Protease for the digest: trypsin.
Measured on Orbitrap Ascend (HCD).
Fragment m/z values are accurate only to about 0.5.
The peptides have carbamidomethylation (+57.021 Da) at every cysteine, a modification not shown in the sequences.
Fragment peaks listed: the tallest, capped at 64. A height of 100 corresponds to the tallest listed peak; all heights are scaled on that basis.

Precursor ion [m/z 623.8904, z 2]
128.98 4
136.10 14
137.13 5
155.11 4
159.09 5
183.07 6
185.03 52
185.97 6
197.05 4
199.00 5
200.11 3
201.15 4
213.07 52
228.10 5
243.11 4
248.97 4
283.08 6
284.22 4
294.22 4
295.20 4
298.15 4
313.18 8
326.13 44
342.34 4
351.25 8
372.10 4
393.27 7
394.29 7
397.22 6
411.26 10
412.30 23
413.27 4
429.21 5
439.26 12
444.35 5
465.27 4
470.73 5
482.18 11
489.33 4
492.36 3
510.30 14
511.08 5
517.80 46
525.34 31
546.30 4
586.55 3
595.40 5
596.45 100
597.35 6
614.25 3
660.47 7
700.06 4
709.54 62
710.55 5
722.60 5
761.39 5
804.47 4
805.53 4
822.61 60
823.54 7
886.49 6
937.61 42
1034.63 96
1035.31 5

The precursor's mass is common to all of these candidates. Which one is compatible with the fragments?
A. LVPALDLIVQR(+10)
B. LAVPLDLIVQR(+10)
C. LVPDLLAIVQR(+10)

Candidate C: LVPDLLAIVQR(+10). A count of matched b and y ions gives 9 for A, 7 for B and 12 for C.

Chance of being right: 0.99
Marked peaks:
185.03	y1
313.18	y2
412.30	y3
525.34	y4
596.45	y5
709.54	y6
822.61	y7
937.61	y8
1034.63	y9
517.80	y9 2+
213.07	b2
722.60	b7
394.29	y3-H2O
397.22	a4
510.30	a5
413.27	y3 iso1
597.35	y5 iso1
710.55	y6 iso1
823.54	y7 iso1